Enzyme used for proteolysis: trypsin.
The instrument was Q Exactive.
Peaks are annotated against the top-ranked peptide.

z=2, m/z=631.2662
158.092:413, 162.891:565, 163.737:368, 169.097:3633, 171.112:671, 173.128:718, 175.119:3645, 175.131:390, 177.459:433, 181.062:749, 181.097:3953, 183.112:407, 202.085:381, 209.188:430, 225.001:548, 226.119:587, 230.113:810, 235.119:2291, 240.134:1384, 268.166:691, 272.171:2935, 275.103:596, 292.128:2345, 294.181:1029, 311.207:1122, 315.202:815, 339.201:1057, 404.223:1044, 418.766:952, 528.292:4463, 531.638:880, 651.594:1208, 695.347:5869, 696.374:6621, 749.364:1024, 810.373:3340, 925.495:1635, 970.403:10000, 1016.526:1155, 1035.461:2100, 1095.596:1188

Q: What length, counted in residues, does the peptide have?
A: 10 residues in total.

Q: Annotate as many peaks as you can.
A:
y1 +R	175.119
y3 +TQ	404.223
y6 +SGF	695.347
y7 +D	810.373
y8 +C(cam)	970.403
b2 +YQ	292.128
y1-NH3	158.092
b2-NH3	275.103

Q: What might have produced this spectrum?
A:
1) YQC(cam)DSGFTQR [0.99]

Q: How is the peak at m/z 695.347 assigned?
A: The signal at m/z 695.347 is annotated y6: the last 6 residues (SGFTQR), charge 1+.